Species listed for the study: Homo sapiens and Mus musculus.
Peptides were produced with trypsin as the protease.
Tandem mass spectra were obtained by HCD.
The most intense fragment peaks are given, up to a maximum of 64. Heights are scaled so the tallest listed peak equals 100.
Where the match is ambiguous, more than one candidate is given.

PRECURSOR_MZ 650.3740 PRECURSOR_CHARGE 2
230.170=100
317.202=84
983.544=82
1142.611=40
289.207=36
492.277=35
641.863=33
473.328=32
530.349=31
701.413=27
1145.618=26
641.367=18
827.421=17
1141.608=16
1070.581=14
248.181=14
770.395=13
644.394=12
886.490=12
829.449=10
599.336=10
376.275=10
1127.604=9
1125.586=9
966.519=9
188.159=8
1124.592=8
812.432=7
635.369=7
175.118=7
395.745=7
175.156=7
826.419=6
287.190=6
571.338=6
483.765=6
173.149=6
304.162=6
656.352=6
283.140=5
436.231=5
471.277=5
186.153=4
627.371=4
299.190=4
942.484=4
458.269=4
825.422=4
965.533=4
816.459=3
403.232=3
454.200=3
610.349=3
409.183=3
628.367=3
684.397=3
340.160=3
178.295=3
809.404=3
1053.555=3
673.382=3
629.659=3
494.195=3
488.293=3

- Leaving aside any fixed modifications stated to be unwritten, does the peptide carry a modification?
  The answer is yes: a TMT 6/10/11-plex tag on the N-terminus and a TMT 6/10/11-plex tag on K9.

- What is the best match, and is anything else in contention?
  {"(tmt)-SPGQGNGPK(tmt)": "99%"}

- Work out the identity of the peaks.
  376.28 -> y1 +K(tmt); 473.33 -> y2 +P; 530.35 -> y3 +G; 644.39 -> y4 +N; 701.41 -> y5 +G; 886.49 -> y7 +GQ; 983.54 -> y8 +P; 492.28 -> y8²⁺; 317.20 -> b1 +(tmt)-S; 471.28 -> b3 +PG; 599.34 -> b4 +Q; 656.35 -> b5 +G; 770.40 -> b6 +N; 827.42 -> b7 +G; 627.37 -> y4-NH3; 966.52 -> y8-NH3; 483.77 -> y8-NH3²⁺; 809.40 -> b7-H2O; 289.21 -> a1; 571.34 -> a4; 641.37 -> precursor-H2O²⁺; 641.86 -> precursor-NH3²⁺; 283.14 -> int. PGQ; 340.16 -> int. PGQG; 230.17 -> cleaved tag

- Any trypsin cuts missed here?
  No site was missed.

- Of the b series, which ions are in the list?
  b1, b3, b4, b5, b6 and b7.